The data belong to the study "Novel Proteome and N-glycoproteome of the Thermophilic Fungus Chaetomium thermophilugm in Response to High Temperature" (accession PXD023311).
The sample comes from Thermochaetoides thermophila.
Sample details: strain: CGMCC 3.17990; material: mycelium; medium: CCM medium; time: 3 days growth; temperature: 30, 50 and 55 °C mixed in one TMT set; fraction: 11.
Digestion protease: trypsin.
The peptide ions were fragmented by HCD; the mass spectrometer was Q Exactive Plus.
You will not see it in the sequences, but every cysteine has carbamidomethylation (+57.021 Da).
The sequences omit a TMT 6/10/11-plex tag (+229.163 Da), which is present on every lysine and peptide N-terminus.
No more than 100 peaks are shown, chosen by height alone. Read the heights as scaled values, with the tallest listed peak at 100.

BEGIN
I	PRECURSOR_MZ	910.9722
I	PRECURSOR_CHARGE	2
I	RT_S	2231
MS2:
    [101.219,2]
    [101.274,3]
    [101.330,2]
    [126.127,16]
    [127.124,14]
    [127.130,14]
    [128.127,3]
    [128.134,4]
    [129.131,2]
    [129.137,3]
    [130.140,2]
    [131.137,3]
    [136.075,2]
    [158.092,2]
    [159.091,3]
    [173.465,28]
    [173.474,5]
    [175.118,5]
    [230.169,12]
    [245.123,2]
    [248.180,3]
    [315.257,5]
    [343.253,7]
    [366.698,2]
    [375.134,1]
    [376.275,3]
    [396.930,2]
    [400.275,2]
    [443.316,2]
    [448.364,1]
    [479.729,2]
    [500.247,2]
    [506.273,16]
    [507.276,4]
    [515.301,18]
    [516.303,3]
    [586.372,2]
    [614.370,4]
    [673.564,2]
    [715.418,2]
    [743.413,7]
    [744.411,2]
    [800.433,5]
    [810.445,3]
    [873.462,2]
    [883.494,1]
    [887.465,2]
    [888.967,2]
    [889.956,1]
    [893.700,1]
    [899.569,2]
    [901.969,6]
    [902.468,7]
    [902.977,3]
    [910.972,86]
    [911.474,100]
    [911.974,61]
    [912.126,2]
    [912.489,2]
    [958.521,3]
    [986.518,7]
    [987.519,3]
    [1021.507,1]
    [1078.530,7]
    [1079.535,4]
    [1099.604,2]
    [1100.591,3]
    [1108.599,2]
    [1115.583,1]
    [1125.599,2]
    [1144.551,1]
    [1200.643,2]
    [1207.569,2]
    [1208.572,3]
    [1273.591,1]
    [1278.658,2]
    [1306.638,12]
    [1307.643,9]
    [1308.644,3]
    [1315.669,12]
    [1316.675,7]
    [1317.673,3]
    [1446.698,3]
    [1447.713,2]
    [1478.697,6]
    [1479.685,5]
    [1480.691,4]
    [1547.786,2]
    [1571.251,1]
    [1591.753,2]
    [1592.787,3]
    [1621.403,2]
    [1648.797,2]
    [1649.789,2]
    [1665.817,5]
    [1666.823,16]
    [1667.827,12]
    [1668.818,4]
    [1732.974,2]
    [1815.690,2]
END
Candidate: IGDVEGWLTDMLSR (near certain)
Mods: only the fixed ones
Chemical formula: C77[13C]4H130N19[15N]O25S
Monoisotopic mass: 1819.9341 Da
Precursor error: -2.3 ppm
Explained intensity: 77%
Protein's organism: Chaetomium thermophilum
Residues the ladder does not order: L12-S13
Assignments: 126.13 reporter | 127.12 reporter | 127.13 reporter | 128.13 reporter | 128.13 reporter | 129.13 reporter | 129.14 reporter | 130.14 reporter | 131.14 reporter | 158.09 y(1)-NH3+ | 159.09 Imm-W | 175.12 y(1)+ | 230.17 cleaved tag | 245.12 y(2)-NH3+ | 315.26 a(1)+ | 343.25 b(1)+ | 400.28 b(2)+ | 506.27 y(4)+ | 507.28 y(4)+ isotope | 515.30 b(3)+ | 516.30 b(3)+ isotope | 586.37 a(4)+ | 614.37 b(4)+ | 715.42 a(5)+ | 743.41 b(5)+ | 744.41 b(5)+ isotope | 800.43 b(6)+ | 901.97 prec-H2O++ | 902.47 prec-H2O++ isotope | 902.98 prec-H2O++ 2nd isotope | 910.97 prec++ | 911.47 prec++ isotope | 911.97 prec++ 2nd isotope | 958.52 a(7)+ | 986.52 b(7)+ | 987.52 b(7)+ isotope | 1021.51 y(8)+ | 1078.53 y(9)+ | 1079.54 y(9)+ isotope | 1099.60 b(8)+ | 1200.64 b(9)+ | 1207.57 y(10)+ | 1208.57 y(10)+ isotope | 1306.64 y(11)+ | 1307.64 y(11)+ isotope | 1308.64 y(11)+ 2nd isotope | 1315.67 b(10)+ | 1316.68 b(10)+ isotope | 1317.67 b(10)+ 2nd isotope | 1446.70 b(11)+ | 1447.71 b(11)+ isotope | 1478.70 y(13)+